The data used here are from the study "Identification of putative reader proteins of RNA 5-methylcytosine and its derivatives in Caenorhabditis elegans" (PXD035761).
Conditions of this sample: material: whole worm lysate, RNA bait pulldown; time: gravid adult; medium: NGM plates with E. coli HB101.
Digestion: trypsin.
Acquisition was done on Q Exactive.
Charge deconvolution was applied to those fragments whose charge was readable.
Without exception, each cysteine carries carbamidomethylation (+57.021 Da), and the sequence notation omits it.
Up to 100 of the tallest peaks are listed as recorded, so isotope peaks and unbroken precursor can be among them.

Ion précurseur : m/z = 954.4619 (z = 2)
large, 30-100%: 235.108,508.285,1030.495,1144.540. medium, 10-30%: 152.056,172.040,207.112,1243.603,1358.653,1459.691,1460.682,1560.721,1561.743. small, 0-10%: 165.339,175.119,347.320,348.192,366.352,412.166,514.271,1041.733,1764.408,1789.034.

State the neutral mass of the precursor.
Neutral mass: 1906.909 Da; formula: (m/z − 1.00728) × 2.

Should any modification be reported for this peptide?
No, none.

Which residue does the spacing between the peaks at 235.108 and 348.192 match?
A gap of 113.084 fits leucine or isoleucine (L/I), residue mass 113.084.

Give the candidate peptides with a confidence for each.
1. SFITTDVNPYFDSFVR (99%)

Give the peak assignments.
y_1 175.119
a_2 207.112
b_2 235.108
b_3 348.192
y_4 508.285
y_8 1030.495
y_9 1144.540
y_10 1243.603
y_11 1358.653
y_12 1459.691
y_12 13C 1460.682
y_13 1560.721

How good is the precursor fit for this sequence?
The error is -0.5 ppm relative to the theoretical m/z of 954.4623.

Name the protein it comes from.
Leucine--tRNA ligase (lars-1, Q09996), residues 201 to 216.

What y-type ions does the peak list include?
y1, y4, y8, y9, y10, y11, y12 and y13.